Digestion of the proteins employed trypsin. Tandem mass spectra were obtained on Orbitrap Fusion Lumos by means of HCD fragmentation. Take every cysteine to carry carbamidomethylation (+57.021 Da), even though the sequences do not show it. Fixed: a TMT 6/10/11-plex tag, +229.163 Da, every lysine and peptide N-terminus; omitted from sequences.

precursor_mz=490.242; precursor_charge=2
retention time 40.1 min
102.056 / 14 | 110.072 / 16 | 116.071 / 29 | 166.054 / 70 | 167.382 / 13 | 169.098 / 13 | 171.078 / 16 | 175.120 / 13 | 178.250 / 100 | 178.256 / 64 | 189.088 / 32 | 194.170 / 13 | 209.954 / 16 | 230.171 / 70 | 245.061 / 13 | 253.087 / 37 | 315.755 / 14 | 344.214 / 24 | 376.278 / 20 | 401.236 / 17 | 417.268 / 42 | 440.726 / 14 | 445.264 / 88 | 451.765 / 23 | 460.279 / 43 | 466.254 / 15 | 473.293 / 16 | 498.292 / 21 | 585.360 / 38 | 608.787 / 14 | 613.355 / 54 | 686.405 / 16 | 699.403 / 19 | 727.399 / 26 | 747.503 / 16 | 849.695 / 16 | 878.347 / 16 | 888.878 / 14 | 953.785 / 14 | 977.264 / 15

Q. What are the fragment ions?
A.
ion	m/z
y1 +M(ox)	166.054
y2 +S	253.087
b1 +N	344.214
b2 +T	445.264
b4 +PA	613.355
b5 +N	727.399
y1-CH4SO	102.056
y2-CH4SO	189.088
a2	417.268
a4	585.360
a5	699.403
tag ion	230.171

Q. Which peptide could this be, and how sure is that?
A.
#1 NTPANSM(ox), probability 0.99

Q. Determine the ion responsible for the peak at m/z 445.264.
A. Ion: b2. m/z: 445.264. Corresponds to the first 2 residues (NT), charge 1+.

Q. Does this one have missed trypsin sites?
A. There are none.

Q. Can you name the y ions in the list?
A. y1 and y2.